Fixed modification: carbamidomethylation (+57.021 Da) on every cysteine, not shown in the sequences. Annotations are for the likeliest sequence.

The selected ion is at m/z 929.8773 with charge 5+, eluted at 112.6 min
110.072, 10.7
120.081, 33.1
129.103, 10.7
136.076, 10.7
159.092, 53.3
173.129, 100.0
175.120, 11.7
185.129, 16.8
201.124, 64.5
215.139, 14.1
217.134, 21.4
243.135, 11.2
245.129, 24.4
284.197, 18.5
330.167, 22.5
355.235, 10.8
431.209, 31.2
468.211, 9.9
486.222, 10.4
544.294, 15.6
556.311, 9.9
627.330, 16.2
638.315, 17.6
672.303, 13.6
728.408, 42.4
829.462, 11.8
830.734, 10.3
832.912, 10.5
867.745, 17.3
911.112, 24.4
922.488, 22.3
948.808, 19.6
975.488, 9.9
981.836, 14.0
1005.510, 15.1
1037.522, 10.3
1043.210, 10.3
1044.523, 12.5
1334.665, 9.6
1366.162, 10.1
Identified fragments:
173.129 → a2
201.124 → b2
159.092 → W immonium
728.408 → y6
120.081 → F immonium
431.209 → internal WPF
245.129 → internal PF
911.112 → y23+++
330.167 → b3
922.488 → y8
217.134 → internal PF-CO
948.808 → y24+++
284.197 → internal LAV
638.315 → y11++
185.129 → internal LA
544.294 → internal PFWL
1005.510 → y26+++
215.139 → internal LT
981.836 → y25+++
672.303 → b6-H2O
175.120 → y1
243.135 → internal LE
355.235 → internal ILQ
110.072 → H immonium
832.912 → y14++
486.222 → b5-H2O
1043.210 → y27+++
1037.522 → y9
830.734 → y21+++
1366.162 → y23++
975.488 → y16++
Likeliest peptide: SLESSWPFWLTLALAVILQNM[Oxidation]AAHWVFLETHDGHPQLTNR
Reliability: fairly confident, 90%
Next best: -
Chemical formula: C215H318N56O58S
Monoisotopic mass: 4644.3376 Da
Precursor mass error: +2.7 ppm
Matched intensity: 87%
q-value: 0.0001
Species: Homo sapiens
Order not fixed by the main ion series: S1-L2, S4-A13, L18-Q19, N20-H24, W25-V26, F27-E29, T30-H31, G33-H34, P35-N39

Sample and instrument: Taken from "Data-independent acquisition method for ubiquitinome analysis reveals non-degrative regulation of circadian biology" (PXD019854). The sample derives from Homo sapiens. The sample: strain: U2OS; material: cells; treatment: MG132 (proteasome inhibitor); dose: 10 µM; time: 4 h; medium: DMEM with 10% fetal bovine serum; extract: diGly (K-ε-GG) antibody enrichment; fraction: pool P1. Proteins were proteolysed with trypsin. Spectra from Q Exactive, fragmentation method HCD.